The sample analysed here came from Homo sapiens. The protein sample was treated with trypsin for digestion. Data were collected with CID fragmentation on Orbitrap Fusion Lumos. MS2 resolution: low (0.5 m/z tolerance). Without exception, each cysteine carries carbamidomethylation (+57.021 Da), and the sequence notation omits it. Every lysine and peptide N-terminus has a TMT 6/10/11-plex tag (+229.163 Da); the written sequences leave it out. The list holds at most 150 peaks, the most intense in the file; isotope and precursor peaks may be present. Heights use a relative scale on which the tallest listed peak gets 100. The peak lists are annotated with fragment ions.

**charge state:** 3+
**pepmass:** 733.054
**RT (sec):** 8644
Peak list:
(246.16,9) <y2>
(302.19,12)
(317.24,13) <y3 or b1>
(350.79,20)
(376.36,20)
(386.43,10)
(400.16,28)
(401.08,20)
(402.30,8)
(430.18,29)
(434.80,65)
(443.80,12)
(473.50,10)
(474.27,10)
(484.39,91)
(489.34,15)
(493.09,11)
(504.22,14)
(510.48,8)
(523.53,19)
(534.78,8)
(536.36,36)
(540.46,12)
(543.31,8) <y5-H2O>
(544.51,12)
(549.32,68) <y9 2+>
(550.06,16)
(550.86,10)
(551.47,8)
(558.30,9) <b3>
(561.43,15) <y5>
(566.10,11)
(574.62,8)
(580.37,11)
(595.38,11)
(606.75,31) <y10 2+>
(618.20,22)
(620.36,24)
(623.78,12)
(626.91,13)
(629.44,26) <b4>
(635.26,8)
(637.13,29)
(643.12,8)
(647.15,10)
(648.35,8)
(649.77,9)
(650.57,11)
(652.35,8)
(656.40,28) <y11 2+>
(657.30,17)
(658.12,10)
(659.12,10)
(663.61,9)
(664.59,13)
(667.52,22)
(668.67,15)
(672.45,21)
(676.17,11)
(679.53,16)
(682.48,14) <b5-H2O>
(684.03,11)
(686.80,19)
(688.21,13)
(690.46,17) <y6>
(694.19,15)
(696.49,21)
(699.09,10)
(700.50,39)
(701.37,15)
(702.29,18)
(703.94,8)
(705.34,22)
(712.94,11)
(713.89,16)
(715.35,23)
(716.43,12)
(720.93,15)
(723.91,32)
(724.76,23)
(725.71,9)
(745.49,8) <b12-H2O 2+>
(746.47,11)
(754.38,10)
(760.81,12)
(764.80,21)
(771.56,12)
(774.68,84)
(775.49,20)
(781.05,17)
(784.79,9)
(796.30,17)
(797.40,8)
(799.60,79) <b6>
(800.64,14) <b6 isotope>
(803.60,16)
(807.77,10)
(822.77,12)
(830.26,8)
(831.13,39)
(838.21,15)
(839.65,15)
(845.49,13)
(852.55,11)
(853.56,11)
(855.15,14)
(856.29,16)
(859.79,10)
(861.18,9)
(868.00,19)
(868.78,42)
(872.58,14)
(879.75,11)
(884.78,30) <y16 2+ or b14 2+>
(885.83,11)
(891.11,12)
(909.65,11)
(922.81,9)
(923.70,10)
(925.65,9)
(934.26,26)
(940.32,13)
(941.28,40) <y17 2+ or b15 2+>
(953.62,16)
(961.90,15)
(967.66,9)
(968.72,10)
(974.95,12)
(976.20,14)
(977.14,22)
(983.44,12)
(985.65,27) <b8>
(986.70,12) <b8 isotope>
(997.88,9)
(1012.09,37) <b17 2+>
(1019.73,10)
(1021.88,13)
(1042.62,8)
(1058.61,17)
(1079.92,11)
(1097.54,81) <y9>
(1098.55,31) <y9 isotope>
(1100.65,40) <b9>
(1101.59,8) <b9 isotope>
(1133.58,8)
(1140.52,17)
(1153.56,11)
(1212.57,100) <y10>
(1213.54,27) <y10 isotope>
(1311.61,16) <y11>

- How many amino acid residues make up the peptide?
  Residues: 18.

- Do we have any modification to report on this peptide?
  None.

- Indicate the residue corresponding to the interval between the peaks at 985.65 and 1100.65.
  The gap comes to 115.00. The residue that fits is aspartate (D), residue mass 115.03.

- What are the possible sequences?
  SIQAAVSVDPFYEMLAAR (99%)

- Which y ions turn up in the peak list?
  y2, y5, y6, y9, y10 and y11.

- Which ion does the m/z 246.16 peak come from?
  The peak at m/z 246.16 is y2: the last 2 residues (AR), charge 1+.

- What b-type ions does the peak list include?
  b3, b4, b6, b8, b9 and b17.

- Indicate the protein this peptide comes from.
  Cytohesin-2 (CYTH2, Q99418), residues 370 to 387.